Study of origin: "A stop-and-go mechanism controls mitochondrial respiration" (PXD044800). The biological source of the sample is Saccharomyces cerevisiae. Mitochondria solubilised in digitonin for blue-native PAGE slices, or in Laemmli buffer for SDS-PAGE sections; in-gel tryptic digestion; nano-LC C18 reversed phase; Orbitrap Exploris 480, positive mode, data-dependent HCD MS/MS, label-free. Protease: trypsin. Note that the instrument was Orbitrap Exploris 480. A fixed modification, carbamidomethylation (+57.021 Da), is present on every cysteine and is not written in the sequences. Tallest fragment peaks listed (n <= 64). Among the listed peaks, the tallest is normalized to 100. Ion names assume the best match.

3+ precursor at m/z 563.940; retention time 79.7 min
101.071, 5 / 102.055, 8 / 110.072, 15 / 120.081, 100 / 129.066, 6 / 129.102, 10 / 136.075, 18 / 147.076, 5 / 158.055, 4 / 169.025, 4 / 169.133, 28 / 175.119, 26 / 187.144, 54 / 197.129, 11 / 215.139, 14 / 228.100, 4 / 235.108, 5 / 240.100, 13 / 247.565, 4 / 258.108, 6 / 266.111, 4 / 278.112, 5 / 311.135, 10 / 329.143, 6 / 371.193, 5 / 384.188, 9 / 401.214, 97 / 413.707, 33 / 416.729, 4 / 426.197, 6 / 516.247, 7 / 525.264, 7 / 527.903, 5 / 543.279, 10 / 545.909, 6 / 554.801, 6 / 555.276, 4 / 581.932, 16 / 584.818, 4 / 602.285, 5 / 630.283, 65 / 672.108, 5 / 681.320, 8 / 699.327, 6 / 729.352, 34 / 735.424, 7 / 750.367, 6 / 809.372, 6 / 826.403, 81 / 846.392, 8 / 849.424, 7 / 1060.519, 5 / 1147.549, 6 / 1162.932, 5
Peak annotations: 120.081: immonium F; 401.214: y3; 826.403: y7; 630.283: y5; 187.144: a2; 729.352: y6; 413.707: y7^2+; 175.119: y1; 215.139: b2; 240.100: internal EQ-H2O; 197.129: b2-H2O; 311.135: internal EQA-H2O; 543.279: b5; 384.188: y3-NH3; 846.392: b8-H2O; 102.055: immonium E; 525.264: b5-H2O; 258.108: internal EQ; 426.197: internal PVND; 329.143: internal EQA; 699.327: b7-H2O; 809.372: y7-NH3; 235.108: internal SF; 371.193: internal IEQ; 101.071: immonium Q
Possible peptides:
- TIEQASSFPVNDPER | 0.99
Mods: none | Theoretical neutral mass: 1688.8006 Da | Bonds covered: 7 of 14 | From protein: External NADH-ubiquinone oxidoreductase 2, mitochondrial (NDE2, Q07500) | Measured neutral mass: 1688.798 Da | Order not fixed by the main ion series: T1-I2, E3-A5, S6-F8, N11-D12, P13-E14